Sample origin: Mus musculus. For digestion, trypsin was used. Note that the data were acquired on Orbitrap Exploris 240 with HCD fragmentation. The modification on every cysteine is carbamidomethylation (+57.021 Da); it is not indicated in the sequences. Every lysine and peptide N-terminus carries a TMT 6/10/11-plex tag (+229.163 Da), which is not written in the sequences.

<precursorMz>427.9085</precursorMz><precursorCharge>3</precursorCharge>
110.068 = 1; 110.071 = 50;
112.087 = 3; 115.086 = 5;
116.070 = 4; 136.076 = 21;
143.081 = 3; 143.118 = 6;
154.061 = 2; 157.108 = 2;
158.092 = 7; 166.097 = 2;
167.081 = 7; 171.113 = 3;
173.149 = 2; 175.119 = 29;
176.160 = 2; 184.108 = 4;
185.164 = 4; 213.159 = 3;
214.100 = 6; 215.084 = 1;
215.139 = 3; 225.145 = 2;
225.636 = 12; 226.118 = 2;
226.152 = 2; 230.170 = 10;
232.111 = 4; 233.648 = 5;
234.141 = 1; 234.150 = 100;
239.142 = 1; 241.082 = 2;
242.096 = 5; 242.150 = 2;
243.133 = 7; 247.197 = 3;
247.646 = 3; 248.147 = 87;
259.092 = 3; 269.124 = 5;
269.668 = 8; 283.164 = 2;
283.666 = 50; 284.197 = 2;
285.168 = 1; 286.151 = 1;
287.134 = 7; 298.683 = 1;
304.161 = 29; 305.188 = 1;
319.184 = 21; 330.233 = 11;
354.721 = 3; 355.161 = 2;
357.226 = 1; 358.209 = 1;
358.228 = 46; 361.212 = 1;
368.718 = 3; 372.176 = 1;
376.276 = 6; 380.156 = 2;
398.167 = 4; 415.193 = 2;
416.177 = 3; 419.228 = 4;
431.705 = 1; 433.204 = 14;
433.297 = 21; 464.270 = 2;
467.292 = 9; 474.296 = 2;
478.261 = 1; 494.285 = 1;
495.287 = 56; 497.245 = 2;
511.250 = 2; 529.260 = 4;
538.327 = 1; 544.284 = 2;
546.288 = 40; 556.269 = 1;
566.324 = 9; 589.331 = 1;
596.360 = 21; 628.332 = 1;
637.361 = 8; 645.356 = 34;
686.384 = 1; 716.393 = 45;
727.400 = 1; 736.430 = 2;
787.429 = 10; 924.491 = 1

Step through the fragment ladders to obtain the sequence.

Given a precursor m/z of 427.9085 and a charge of 3+, the neutral mass equals 1280.704 Da.

The y-ion series, read from the C-terminus, with a start of 19.018 (water plus a proton):
y1 175.119: +156.101 = R
y2 304.161: +129.042 = E
y3 433.204: +129.043 = E
y4 546.288: +113.084 = L/I
y5 645.356: +99.068 = V
y6 716.393: +71.037 = A
y7 787.429: +71.036 = A
y8 924.491: +137.062 = H
From the last y ion up to MH+: 357.22 = Q with the terminal +229.16

The b ions, taken from the N-terminus, build up from a proton (1.007):
b1 358.228: +357.221 = Q with the terminal +229.16
b2 495.287: +137.059 = H
b3 566.324: +71.037 = A
b4 637.361: +71.037 = A
b5 736.430: +99.069 = V

Matched to QHAAVLEER, 1280.704 Da calc. These steps cannot tell L from I.

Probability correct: 99%
Fragment matches:
imm. H 110.07
imm. R-NH3 112.09
int(AA-CO) 115.09
int(AA) 143.08
int(AV-CO) 143.12
y1-H2O 157.11
y1-NH3 158.09
int(AV) 171.11
y1 175.12
int(VL-CO) 185.16
int(VL) 213.16
int(LE-CO) 215.14
cleaved tag 230.17
b2-H2O++ 239.14
int(EE-H2O) 241.08
int(AAV) 242.15
int(LE) 243.13
b2++ 248.15
int(EE) 259.09
b3++ 283.67
int(AVL) 284.20
y2-H2O 286.15
y2-NH3 287.13
y2 304.16
b4++ 319.18
a1 330.23
b1 358.23
b5++ 368.72
int(LEE) 372.18
y3-H2O 415.19
y3-NH3 416.18
y3 433.20
a2 467.29
b2-NH3 478.26
b2 495.29
y4-NH3 529.26
a3 538.33
y4 546.29
b3 566.32
y5-NH3 628.33
b4 637.36
y5 645.36
y6 716.39
b5 736.43
y7 787.43
y8 924.49